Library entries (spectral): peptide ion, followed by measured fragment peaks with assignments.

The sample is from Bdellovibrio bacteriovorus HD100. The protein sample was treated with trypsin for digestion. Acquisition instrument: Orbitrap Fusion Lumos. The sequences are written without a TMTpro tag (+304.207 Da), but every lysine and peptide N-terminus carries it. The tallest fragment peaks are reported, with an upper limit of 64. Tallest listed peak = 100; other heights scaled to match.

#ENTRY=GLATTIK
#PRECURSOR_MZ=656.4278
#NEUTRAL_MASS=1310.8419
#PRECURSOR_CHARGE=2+
| Peak m/z | abundance | assignment |
| :-: | :-: | :-: |
| 226.818 | 69.1 |  |
| 230.169 | 43.2 |  |
| 233.180 | 15.5 |  |
| 305.214 | 22.3 | intact tag |
| 323.225 | 11.7 |  |
| 362.236 | 33.9 | b(1) |
| 388.288 | 12.2 |  |
| 447.324 | 13.3 | a(2) |
| 450.319 | 7.7 |  |
| 451.320 | 86.4 | y(1) |
| 475.319 | 37.5 | b(2) |
| 477.169 | 6.8 |  |
| 546.357 | 49.6 | b(3) |
| 564.404 | 20.4 | y(2) |
| 604.362 | 11.3 |  |
| 619.409 | 8.1 | a(4) |
| 622.320 | 9.1 |  |
| 628.866 | 10.1 |  |
| 647.406 | 35.4 | b(4) |
| 665.449 | 27.6 | y(3) |
| 693.357 | 10.7 |  |
| 730.443 | 12.2 | b(5)-18 |
| 747.990 | 6.4 |  |
| 748.451 | 37.4 | b(5) |
| 766.499 | 32.2 | y(4) |
| 821.414 | 9.3 |  |
| 837.537 | 27.0 | y(5) |
| 843.523 | 12.9 | b(6)-18 |
| 861.535 | 34.3 | b(6) |
| 950.617 | 12.9 | y(6) |
| 1007.637 | 10.4 |  |
| 1079.676 | 9.3 |  |
| 1082.690 | 22.1 |  |
| 1132.693 | 9.1 |  |
| 1136.704 | 10.5 |  |
| 1138.712 | 10.0 |  |
| 1150.712 | 64.1 |  |
| 1154.722 | 100.0 |  |
| 1156.728 | 93.6 |  |
Reliability: confident, 99%

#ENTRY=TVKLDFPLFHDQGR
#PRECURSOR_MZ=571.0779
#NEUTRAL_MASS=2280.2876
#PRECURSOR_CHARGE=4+
| Peak m/z | abundance | assignment |
| :-: | :-: | :-: |
| 110.071 | 6.5 | immonium H |
| 120.080 | 23.1 | immonium F |
| 211.144 | 4.8 | internal PL |
| 226.815 | 33.5 |  |
| 226.832 | 14.7 |  |
| 253.092 | 4.0 | internal HD |
| 267.875 | 3.6 |  |
| 275.510 | 3.2 |  |
| 285.134 | 4.4 | internal FH |
| 306.645 | 14.3 | y(5)^2 |
| 313.217 | 3.4 |  |
| 343.171 | 6.0 | y(3)-17 |
| 358.212 | 3.0 | internal FPL |
| 360.199 | 26.7 | y(3) |
| 380.179 | 7.4 | y(6)^2 |
| 388.289 | 6.0 |  |
| 405.318 | 3.0 |  |
| 406.262 | 7.9 | b(1) |
| 412.768 | 3.7 |  |
| 433.168 | 3.3 |  |
| 451.320 | 8.6 |  |
| 452.971 | 3.2 |  |
| 469.319 | 40.0 | b(3)^2 |
| 475.224 | 23.4 | y(4) |
| 485.247 | 6.1 | y(8)^2 |
| 503.304 | 3.9 |  |
| 525.861 | 5.7 | b(4)^2 |
| 558.782 | 5.7 | y(9)^2 |
| 582.874 | 8.8 |  |
| 583.374 | 100.0 | b(5)^2 |
| 612.282 | 30.4 | y(5) |
| 642.913 | 7.9 |  |
| 656.908 | 36.0 | b(6)^2 |
| 657.409 | 40.4 | b(6)^2 iso1 |
| 661.421 | 6.0 | internal KLD |
| 705.436 | 6.8 | b(7)^2 |
| 745.461 | 5.6 |  |
| 747.978 | 6.2 |  |
| 759.349 | 35.3 | y(6) |
| 761.976 | 7.2 | b(8)^2 |
| 872.436 | 11.6 | y(7) |
| 969.489 | 15.4 | y(8) |
| 984.529 | 4.6 |  |
| 1008.611 | 6.0 |  |
| 1010.624 | 4.9 |  |
| 1116.561 | 4.3 | y(9) |
| 1155.755 | 4.5 |  |
| 1156.703 | 3.5 |  |
| 1211.419 | 3.3 |  |
| 1330.319 | 3.0 |  |
| 2287.961 | 3.2 |  |
Reliability: confident, 99%

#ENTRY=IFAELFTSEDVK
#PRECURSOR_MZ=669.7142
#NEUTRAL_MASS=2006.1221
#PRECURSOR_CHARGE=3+
| Peak m/z | abundance | assignment |
| :-: | :-: | :-: |
| 120.080 | 19.2 | immonium F |
| 226.822 | 100.0 |  |
| 230.895 | 5.4 |  |
| 249.123 | 6.6 | internal FT |
| 262.942 | 4.9 |  |
| 332.109 | 6.4 | internal SED |
| 338.244 | 5.2 |  |
| 355.068 | 6.8 |  |
| 359.028 | 26.5 |  |
| 361.027 | 15.5 |  |
| 362.764 | 5.3 |  |
| 414.340 | 6.7 |  |
| 418.299 | 10.2 | b(1) |
| 440.267 | 36.9 |  |
| 450.316 | 10.0 |  |
| 451.319 | 53.4 | y(1) |
| 538.354 | 8.3 |  |
| 550.386 | 15.7 | y(2) |
| 565.365 | 9.0 | b(2) |
| 636.404 | 9.2 | b(3) |
| 665.414 | 22.5 | y(3) |
| 685.423 | 8.5 |  |
| 720.370 | 8.0 |  |
| 745.555 | 8.7 |  |
| 764.443 | 13.5 |  |
| 765.444 | 87.1 | b(4) |
| 782.472 | 15.6 |  |
| 794.459 | 9.2 | y(4) |
| 878.526 | 56.2 | b(5) |
| 881.485 | 9.3 | y(5) |
| 982.547 | 9.1 | y(6) |
| 989.587 | 5.5 |  |
| 1025.599 | 9.8 | b(6) |
| 1156.030 | 6.8 |  |
| 1250.622 | 5.6 |  |
| 1319.659 | 6.4 |  |
| 1853.582 | 6.0 |  |
| 1983.316 | 6.7 |  |
| 2024.928 | 6.3 |  |
Reliability: confident, 99%

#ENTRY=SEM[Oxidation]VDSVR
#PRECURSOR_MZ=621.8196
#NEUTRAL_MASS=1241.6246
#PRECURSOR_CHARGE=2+
| Peak m/z | abundance | assignment |
| :-: | :-: | :-: |
| 175.119 | 5.8 | y(1) |
| 226.813 | 1.6 |  |
| 226.829 | 2.8 |  |
| 274.187 | 1.6 | y(2) |
| 345.200 | 2.8 |  |
| 361.219 | 18.1 | y(3) |
| 364.250 | 1.1 | a(1) |
| 392.246 | 1.7 | b(1) |
| 493.293 | 2.7 | a(2) |
| 521.287 | 3.1 | b(2) |
| 546.800 | 4.0 |  |
| 568.796 | 3.4 |  |
| 575.315 | 1.6 | y(5) |
| 580.817 | 2.4 |  |
| 589.820 | 100.0 | precursor-64^2 |
| 604.323 | 2.1 | b(3)-64 |
| 612.813 | 1.1 | precursor-18^2 |
| 614.307 | 2.5 |  |
| 649.384 | 3.5 |  |
| 658.349 | 2.4 | y(6)-64 |
| 668.324 | 1.5 | b(3) |
| 703.393 | 1.3 | b(4)-64 |
| 818.420 | 6.8 | b(5)-64 |
| 882.422 | 1.4 | b(5) |
| 905.450 | 2.2 | b(6)-64 |
| 949.471 | 1.3 |  |
| 1017.497 | 14.7 |  |
| 1021.506 | 15.2 |  |
| 1023.514 | 11.9 |  |
| 1081.487 | 3.5 |  |
| 1085.490 | 2.5 |  |
| 1087.493 | 2.5 |  |
Reliability: confident, 99%

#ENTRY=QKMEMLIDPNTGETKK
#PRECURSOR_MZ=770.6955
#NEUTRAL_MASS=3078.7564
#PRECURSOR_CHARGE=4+
| Peak m/z | abundance | assignment |
| :-: | :-: | :-: |
| 226.813 | 13.1 |  |
| 226.829 | 15.8 |  |
| 230.170 | 9.6 |  |
| 232.177 | 4.4 |  |
| 233.180 | 5.5 |  |
| 305.214 | 9.8 | intact tag |
| 323.225 | 3.1 |  |
| 388.288 | 6.0 |  |
| 424.231 | 3.0 |  |
| 433.269 | 7.2 | b(1) |
| 442.315 | 4.1 | y(2)^2 |
| 451.320 | 15.4 | y(1) |
| 453.250 | 6.7 |  |
| 472.736 | 2.5 |  |
| 481.749 | 2.5 |  |
| 492.840 | 5.9 | y(3)^2 |
| 498.810 | 6.7 | b(3)^2 |
| 563.331 | 19.1 | b(4)^2 |
| 585.869 | 7.8 | y(5)^2 |
| 628.852 | 26.4 | b(5)^2 |
| 636.392 | 9.1 | y(6)^2 |
| 661.373 | 5.8 |  |
| 662.377 | 7.2 |  |
| 663.378 | 10.6 |  |
| 671.398 | 6.3 |  |
| 685.394 | 37.6 | b(6)^2 |
| 741.940 | 100.0 | b(7)^2 |
| 766.443 | 9.5 | precursor-17^4 |
| 799.449 | 72.4 | b(8)^2 |
| 825.543 | 2.6 |  |
| 855.999 | 4.4 | y(10)^2 |
| 856.500 | 6.6 | y(10)^2 iso1 |
| 883.623 | 2.8 | y(2) |
| 968.537 | 6.5 |  |
| 969.210 | 6.8 |  |
| 973.549 | 11.0 |  |
| 973.882 | 31.3 |  |
| 1013.603 | 2.3 |  |
| 1021.548 | 2.4 |  |
| 1075.069 | 4.2 |  |
| 1077.068 | 4.6 |  |
| 1099.575 | 2.8 | y(14)-17^2 |
| 1108.575 | 4.2 |  |
| 1109.560 | 3.9 |  |
| 1114.655 | 2.9 |  |
| 1165.622 | 4.9 |  |
| 1170.736 | 4.8 | y(5) |
| 1208.646 | 4.3 |  |
| 1210.652 | 2.6 |  |
| 1212.660 | 4.0 |  |
| 1271.785 | 2.7 | y(6) |
| 1294.699 | 2.3 |  |
| 1323.742 | 16.9 |  |
| 1325.745 | 19.0 |  |
| 1379.744 | 8.3 |  |
| 1381.752 | 16.9 |  |
| 1383.258 | 14.4 |  |
| 1436.755 | 7.6 |  |
| 1438.752 | 12.2 |  |
| 1440.763 | 18.4 |  |
| 1482.867 | 8.5 | b(7) |
| 1553.870 | 2.3 |  |
| 1597.890 | 13.5 | b(8) |
| 2982.242 | 8.8 |  |
Reliability: confident, 99%